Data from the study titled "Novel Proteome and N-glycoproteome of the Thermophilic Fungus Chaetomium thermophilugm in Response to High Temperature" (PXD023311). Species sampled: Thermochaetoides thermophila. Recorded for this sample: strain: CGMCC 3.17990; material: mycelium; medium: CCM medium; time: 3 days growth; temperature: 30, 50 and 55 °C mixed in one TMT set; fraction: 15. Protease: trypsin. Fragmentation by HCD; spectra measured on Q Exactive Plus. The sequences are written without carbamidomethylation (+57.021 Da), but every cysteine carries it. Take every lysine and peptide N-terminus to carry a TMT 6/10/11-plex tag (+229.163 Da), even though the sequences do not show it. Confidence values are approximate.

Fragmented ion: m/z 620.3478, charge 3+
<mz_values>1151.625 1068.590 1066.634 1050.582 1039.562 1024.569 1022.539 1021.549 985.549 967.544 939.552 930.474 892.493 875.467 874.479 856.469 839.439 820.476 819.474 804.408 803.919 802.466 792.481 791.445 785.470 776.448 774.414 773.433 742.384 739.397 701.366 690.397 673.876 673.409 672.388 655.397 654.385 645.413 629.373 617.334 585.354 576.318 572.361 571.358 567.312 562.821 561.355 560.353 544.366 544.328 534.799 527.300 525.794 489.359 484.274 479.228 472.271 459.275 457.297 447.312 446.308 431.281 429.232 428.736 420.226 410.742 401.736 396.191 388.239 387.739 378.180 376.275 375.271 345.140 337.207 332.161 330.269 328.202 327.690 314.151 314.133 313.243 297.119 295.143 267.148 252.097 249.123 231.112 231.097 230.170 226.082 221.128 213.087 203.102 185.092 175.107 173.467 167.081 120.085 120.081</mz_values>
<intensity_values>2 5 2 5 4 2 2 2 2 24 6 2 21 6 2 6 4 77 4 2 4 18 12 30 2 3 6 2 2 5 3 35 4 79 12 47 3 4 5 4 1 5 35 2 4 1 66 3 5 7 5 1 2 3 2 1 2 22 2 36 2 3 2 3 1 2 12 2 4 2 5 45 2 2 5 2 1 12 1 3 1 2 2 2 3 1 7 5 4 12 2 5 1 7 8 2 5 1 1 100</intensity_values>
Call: GTAITFFTTENAK 99%
Modified residues: only the fixed ones
Molecular formula: C79[13C]8H137N17[15N]2O25
Error: -1.4 ppm
Cleavages seen: 11 of 12
Organism: Chaetomium thermophilum
Observed mass: 1858.022 Da
Stretches of unproven order: G1-T2
Matched peaks: 376.275 [y1+] | 447.312 [y2+] | 561.355 [y3+] | 690.397 [y4+] | 791.445 [y5+] | 892.493 [y6+] | 1039.562 [y7+] | 388.239 [b2+] | 459.275 [b3+] | 572.361 [b4+] | 673.409 [b5+] | 820.476 [b6+] | 967.544 [b7+] | 1068.590 [b8+] | 544.328 [y3-NH3+] | 672.388 [y4-H2O+] | 773.433 [y5-H2O+] | 774.414 [y5-NH3+] | 874.479 [y6-H2O+] | 875.467 [y6-NH3+] | 1021.549 [y7-H2O+] | 1022.539 [y7-NH3+] | 655.397 [b5-H2O+] | 802.466 [b6-H2O+] | 1050.582 [b8-H2O+] | 1151.625 [b9-H2O+] | 431.281 [a3+] | 544.366 [a4+] | 645.413 [a5+] | 792.481 [a6+] | 939.552 [a7+] | 175.107 [internal-TT-CO] | 185.092 [internal-TT-H2O] | 203.102 [internal-TT] | 213.087 [internal-TE-H2O] | 221.128 [internal-TF-CO] | 231.097 [internal-TE] | 231.112 [internal-TF-H2O] | 249.123 [internal-TF] | 267.148 [internal-FF-CO] | 295.143 [internal-FF] | 345.140 [internal-TEN] | 378.180 [internal-TFF-H2O] | 396.191 [internal-TFF] | 120.081 [imm. F] | 230.170 [cleaved tag]